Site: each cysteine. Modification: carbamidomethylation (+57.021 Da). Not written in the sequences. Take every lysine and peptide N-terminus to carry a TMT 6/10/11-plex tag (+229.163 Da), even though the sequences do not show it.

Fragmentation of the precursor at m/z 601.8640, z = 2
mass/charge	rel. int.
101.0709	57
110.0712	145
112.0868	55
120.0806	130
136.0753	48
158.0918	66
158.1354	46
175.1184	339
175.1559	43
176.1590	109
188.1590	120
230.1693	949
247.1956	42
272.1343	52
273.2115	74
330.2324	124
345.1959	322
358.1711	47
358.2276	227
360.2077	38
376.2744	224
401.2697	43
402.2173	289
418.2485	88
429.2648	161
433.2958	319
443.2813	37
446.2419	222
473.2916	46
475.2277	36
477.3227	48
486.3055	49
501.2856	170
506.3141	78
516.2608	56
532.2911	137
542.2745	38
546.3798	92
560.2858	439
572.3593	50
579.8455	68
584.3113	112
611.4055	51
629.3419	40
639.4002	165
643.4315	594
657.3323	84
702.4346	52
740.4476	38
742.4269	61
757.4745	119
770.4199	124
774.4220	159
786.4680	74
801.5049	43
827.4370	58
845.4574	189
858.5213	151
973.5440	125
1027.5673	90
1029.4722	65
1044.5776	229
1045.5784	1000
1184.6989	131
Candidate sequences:
* DTNPLGK (high, 99%)
Elemental formula: C47[13C]8H93N11[15N]2O16; Calculated mass: 1201.7072 Da; Mass error: +5.2 ppm; Share of listed intensity explained: 43%; Bonds covered: 6 of 6; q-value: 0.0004; Neutral mass: 1201.713 Da; Order not shown by the fragments: none
Fragment assignments: 230.1693 tag ion, 345.1959 b1, 376.2744 y1, 418.2485 a2, 433.2958 y2, 446.2419 b2, 532.2911 a3, 542.2745 b3-H2O, 546.3798 y3, 560.2858 b3, 629.3419 a4, 643.4315 y4, 657.3323 b4, 740.4476 y5-NH3, 742.4269 a5, 757.4745 y5, 770.4199 b5, 827.4370 b6, 858.5213 y6

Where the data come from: Derived from Nematostella vectensis. Experimental condition: material: decellularized mesoglea (extracellular matrix). The proteins had been digested by trypsin. The measurements were made on Q Exactive.